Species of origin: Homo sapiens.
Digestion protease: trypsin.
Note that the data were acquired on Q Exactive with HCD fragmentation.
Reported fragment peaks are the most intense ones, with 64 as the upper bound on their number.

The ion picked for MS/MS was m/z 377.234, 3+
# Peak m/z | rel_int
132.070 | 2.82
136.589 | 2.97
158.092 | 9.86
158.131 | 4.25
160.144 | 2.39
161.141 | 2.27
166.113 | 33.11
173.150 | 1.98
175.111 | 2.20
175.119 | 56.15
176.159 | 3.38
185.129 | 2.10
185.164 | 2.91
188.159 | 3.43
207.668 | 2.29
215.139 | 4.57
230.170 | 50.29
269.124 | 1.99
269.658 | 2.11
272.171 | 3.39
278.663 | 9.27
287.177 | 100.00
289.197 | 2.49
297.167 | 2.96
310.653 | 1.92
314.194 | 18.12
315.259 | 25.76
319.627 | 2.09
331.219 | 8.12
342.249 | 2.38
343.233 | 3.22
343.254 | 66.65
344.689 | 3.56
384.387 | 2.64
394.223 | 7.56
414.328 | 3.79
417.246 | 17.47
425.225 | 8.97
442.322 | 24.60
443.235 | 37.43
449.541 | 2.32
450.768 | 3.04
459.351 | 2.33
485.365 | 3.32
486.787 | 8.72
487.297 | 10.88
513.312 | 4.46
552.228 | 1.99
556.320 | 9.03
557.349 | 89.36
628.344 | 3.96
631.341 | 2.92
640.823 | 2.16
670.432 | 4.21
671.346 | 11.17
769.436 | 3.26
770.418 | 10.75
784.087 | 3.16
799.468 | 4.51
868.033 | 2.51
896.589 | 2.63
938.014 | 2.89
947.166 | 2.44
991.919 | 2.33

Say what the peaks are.
158.092 (y1-NH3), 166.113 (y2^2+), 175.119 (y1), 230.170 (whole tag), 278.663 (y4-NH3^2+), 287.177 (y4^2+), 314.194 (y2-NH3), 315.259 (a1), 331.219 (y2), 343.254 (b1), 344.689 (y5^2+), 394.223 (y6^2+), 414.328 (a2), 442.322 (b2), 443.235 (y3-NH3), 556.320 (y4-NH3), 557.349 (b3), 670.432 (b4), 671.346 (y5-NH3), 769.436 (y6-H2O), 770.418 (y6-NH3), 799.468 (b5)

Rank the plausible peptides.
(tmt)-LVDLERR - 99%

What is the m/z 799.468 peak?
What appears at m/z 799.468 is b5, namely the first 5 residues (LVDLE), charge 1+.

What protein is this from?
Ceramide-1-phosphate transfer protein (CPTP, Q5TA50), residues 91 to 97.

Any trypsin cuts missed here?
Total missed: 1 (after R6).